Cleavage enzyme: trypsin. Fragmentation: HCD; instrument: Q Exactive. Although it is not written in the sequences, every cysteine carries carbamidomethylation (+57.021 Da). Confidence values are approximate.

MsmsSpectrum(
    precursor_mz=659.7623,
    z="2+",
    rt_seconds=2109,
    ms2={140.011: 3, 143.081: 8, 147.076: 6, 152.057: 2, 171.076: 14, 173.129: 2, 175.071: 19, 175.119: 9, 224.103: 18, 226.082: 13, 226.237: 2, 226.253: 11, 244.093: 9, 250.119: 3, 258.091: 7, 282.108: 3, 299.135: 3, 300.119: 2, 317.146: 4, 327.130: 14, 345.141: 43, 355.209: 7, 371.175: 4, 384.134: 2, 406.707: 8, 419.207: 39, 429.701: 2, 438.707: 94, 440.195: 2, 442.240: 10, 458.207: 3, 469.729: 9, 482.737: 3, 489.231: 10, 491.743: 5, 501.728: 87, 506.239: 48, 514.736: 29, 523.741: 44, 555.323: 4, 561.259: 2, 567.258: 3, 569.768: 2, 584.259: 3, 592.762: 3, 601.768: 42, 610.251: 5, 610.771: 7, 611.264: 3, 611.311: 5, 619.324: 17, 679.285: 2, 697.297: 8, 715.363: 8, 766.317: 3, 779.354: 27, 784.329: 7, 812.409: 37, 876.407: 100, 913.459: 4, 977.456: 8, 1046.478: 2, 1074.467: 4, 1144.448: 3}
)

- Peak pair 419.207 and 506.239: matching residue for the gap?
  The two peaks differ by 87.032; this matches serine (S), residue mass 87.032.

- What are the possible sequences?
  1. SSS[Phospho]TPCLSPM[Oxidation]R - 99%

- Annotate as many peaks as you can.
  y1 = 175.119 | y3 = 419.207 | y4 = 506.239 | y5 = 619.324 | y6 = 779.354 | y7 = 876.407 | y7(2+) = 438.707 | y8 = 977.456 | y8(2+) = 489.231 | y9 = 1144.448 | b2 = 175.071 | y3-CH4SO = 355.209 | y4-CH4SO = 442.240 | y5-CH4SO = 555.323 | y7-CH4SO = 812.409 | y7-CH4SO(2+) = 406.707 | y7-H2O(2+) = 429.701 | y8-CH4SO = 913.459 | y9-H3PO4 = 1046.478 | y9-H3PO4(2+) = 523.741 | y10-H3PO4(2+) = 567.258 | b3-H3PO4 = 244.093 | b4-H3PO4 = 345.141 | a2 = 147.076 | prec-H3PO4(2+) = 610.771 | PC internal = 258.091 | PCL internal = 371.175 | PCLS internal = 458.207

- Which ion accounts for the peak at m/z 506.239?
  m/z 506.239 represents y4, namely the last 4 residues (SPMR), charge 1+.

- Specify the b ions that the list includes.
  b2.

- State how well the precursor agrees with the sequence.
  The error is +0.5 ppm, given a calculated m/z of 659.7620.